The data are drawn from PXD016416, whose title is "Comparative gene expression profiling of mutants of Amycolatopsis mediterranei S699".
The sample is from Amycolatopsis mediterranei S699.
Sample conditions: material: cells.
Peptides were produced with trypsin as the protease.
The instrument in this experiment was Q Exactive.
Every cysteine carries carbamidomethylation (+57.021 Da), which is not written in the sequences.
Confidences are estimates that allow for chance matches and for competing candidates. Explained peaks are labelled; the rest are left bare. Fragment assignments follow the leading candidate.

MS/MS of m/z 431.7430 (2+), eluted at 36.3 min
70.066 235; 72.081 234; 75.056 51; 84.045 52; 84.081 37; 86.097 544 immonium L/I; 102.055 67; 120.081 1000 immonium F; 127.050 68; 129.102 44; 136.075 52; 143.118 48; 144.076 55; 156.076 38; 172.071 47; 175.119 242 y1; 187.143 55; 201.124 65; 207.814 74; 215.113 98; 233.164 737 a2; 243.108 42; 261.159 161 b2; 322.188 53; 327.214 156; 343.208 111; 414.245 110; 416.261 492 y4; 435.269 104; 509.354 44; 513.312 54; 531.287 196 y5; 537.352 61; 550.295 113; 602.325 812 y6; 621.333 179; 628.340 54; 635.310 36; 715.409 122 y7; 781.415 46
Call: FLADAGLR (confidence 0.99)
Chemical formula: C39H63N11O11; Monoisotopic mass: 861.4709 Da; Mass error: +0.7 ppm; Explained intensity: 63%; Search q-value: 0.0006; From protein: Glutamate dehydrogenase (RAM_06825, A0A9R0NSK4); Position in protein: 206-213; Protein's organism: Amycolatopsis mediterranei
Likely interfering peptide: RGLPLEDVAPAR (3+, m/z 431.91): b3 327.214, y3 343.208, y4 414.245, y5 513.312, b5 537.352, y6 628.340, b7 781.415